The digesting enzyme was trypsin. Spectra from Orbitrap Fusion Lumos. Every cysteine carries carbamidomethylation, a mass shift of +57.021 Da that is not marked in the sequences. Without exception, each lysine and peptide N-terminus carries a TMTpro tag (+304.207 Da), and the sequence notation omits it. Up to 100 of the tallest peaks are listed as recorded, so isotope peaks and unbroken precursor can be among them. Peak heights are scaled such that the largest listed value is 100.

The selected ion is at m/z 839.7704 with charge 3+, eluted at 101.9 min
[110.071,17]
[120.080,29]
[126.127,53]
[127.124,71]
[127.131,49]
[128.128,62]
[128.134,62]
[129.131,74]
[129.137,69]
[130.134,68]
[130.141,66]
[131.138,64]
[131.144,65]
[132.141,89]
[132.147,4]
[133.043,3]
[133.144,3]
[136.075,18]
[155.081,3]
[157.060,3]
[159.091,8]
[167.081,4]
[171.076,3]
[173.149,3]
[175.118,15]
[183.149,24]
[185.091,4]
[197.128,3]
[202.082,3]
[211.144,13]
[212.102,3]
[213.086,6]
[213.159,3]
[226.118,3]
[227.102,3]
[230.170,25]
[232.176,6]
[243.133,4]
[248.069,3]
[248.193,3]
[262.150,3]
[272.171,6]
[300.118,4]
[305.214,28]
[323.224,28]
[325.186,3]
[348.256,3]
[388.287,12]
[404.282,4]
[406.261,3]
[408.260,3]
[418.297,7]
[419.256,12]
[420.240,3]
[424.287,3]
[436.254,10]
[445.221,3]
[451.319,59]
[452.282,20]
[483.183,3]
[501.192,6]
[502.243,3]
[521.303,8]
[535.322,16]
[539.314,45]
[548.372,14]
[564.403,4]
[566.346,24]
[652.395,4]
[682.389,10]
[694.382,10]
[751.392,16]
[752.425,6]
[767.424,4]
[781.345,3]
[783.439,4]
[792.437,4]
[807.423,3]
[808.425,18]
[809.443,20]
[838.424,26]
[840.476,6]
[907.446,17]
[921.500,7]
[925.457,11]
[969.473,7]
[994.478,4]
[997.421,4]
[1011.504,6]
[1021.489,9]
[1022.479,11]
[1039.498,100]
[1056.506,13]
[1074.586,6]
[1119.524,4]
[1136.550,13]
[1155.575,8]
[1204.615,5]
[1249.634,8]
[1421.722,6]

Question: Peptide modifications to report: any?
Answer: The answer is yes: deamidation on N4.

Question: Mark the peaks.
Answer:
120.080	imm. F
126.127	tag reporter
127.124	tag reporter
127.131	tag reporter
128.128	tag reporter
128.134	tag reporter
129.131	tag reporter
129.137	tag reporter
130.134	tag reporter
130.141	tag reporter
131.138	tag reporter
131.144	tag reporter
132.141	tag reporter
132.147	tag reporter
133.043	imm. C(cam)
133.144	tag reporter
159.091	imm. W
167.081	internal SP-H2O
183.149	internal PI-CO
185.091	internal SP
202.082	internal SN
211.144	internal PI
212.102	internal NP
213.086	internal PN[Deamidated]
213.159	internal IV
248.069	internal SC
300.118	internal SPN[Deamidated]
305.214	whole tag
325.186	internal NPI
424.287	a1
451.319	y1
452.282	b1
501.192	internal PN[Deamidated]SSN
521.303	b2-H2O
539.314	b2
566.346	y2
751.392	b4
752.425	y3
809.443	y4
907.446	b6-H2O
925.457	b6
969.473	y5
1011.504	a7
1021.489	b7-H2O
1022.479	b7-NH3
1039.498	b7
1056.506	y6
1119.524	b8-NH3
1136.550	b8
1155.575	y7
1249.634	b9

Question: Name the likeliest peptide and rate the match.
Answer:
1. FSPN[Deamidated]SSNPIIVSCGWDK - 98%